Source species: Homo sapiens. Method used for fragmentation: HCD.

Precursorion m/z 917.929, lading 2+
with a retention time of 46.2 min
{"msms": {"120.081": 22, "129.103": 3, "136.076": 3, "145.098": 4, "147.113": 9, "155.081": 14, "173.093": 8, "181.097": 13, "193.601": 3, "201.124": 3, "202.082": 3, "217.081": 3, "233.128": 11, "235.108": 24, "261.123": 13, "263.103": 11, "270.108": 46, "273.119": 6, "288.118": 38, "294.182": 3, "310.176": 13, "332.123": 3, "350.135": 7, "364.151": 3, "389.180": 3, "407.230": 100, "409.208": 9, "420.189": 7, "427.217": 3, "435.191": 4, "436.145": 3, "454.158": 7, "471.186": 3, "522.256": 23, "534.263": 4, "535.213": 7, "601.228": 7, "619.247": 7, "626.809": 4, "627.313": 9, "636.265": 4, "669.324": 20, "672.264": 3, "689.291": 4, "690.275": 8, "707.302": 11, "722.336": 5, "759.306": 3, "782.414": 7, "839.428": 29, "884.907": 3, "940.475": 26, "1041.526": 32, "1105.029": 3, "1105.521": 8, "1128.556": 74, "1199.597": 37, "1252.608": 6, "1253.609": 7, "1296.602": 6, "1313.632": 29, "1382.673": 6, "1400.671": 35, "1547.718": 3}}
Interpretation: ATDFSNASTTGLFDPYK (prob. 0.99)
Formula: C82H119N19O29 | Theoretical neutral mass: 1833.8421 Da | Source protein: Glycerol kinase 5 (GK5, Q6ZS86) | Taxon: Homo sapiens | Neutral mass: 1833.843 Da | Order not fixed by the main ion series: A1-T2
Ion assignments: 407.230 (y3); 1128.556 (y10); 270.108 (b3-H2O); 288.118 (b3); 1199.597 (y11); 1400.671 (y13); 1041.526 (y9); 839.428 (y7); 1313.632 (y12); 940.475 (y8); 235.108 (int. FS); 522.256 (y4); 120.081 (immonium F); 669.324 (y5); 155.081 (b2-H2O); 310.176 (y2); 261.123 (int. PY); 233.128 (int. PY-CO); 707.302 (b7); 263.103 (int. DF); 147.113 (y1); 690.275 (b7-NH3); 173.093 (b2); 350.135 (int. DFS); 420.189 (int. FSNA); 782.414 (y6); 619.247 (b6-NH3); 273.119 (int. SNA); 1296.602 (y12-NH3); 1382.673 (y13-H2O); 145.098 (a2); 636.265 (b6); 435.191 (b4); 689.291 (b7-H2O); 129.103 (y1-H2O); 364.151 (int. TDF); 1547.718 (y14); 217.081 (int. TD); 332.123 (int. DFS-H2O); 136.076 (immonium Y); 202.082 (int. SN)